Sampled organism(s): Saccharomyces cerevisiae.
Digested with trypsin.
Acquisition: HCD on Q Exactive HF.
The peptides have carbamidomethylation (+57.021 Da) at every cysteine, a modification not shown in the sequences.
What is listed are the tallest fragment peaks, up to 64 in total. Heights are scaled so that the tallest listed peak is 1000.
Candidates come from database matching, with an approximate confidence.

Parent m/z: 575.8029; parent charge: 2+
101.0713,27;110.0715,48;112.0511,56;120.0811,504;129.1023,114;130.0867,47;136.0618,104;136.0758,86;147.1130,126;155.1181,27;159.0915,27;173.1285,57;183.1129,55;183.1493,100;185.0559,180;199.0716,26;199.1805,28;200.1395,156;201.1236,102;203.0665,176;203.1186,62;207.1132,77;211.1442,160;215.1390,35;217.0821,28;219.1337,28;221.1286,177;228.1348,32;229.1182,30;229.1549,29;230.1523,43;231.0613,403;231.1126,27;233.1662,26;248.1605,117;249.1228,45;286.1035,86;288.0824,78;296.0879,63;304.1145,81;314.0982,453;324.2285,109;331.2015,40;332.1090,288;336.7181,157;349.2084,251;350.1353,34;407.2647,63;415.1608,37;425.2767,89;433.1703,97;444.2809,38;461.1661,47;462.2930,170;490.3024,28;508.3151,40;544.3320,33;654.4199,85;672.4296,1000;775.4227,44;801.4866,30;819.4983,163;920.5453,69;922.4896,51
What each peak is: 147.1130 -> y_1 +K, 248.1605 -> y_2 +T, 349.2084 -> y_3 +T, 462.2930 -> y_4 +L, 672.4296 -> y_6 +PL, 336.7181 -> y_6++, 819.4983 -> y_7 +F, 920.5453 -> y_8 +T, 231.0613 -> b_2 +DD, 332.1090 -> b_3 +T, 129.1023 -> y_1-H2O, 130.0867 -> y_1-NH3, 230.1523 -> y_2-H2O, 331.2015 -> y_3-H2O, 444.2809 -> y_4-H2O, 654.4199 -> y_6-H2O, 801.4866 -> y_7-H2O, 314.0982 -> b_3-H2O, 461.1661 -> b_4-H2O, 203.0665 -> a_2, 304.1145 -> a_3, 183.1493 -> int. PL-CO, 199.0716 -> int. DT-H2O, 211.1442 -> int. PL, 215.1390 -> int. LT, 217.0821 -> int. DT, 221.1286 -> int. TF-CO, 231.1126 -> int. TF-H2O, 249.1228 -> int. TF, 324.2285 -> int. PLL, 425.2767 -> int. PLLT, 120.0811 -> F immonium
Best candidate: DDTFPLLTTK - confident, 99%
Modified residues: none | Monoisotopic mass: 1149.5918 Da | Precursor error: -0.4 ppm | Intensity explained: 73% | Source protein: Thymidylate synthase (CDC21, P06785) | Protein positions: 50-59 | Measured neutral mass: 1149.591 Da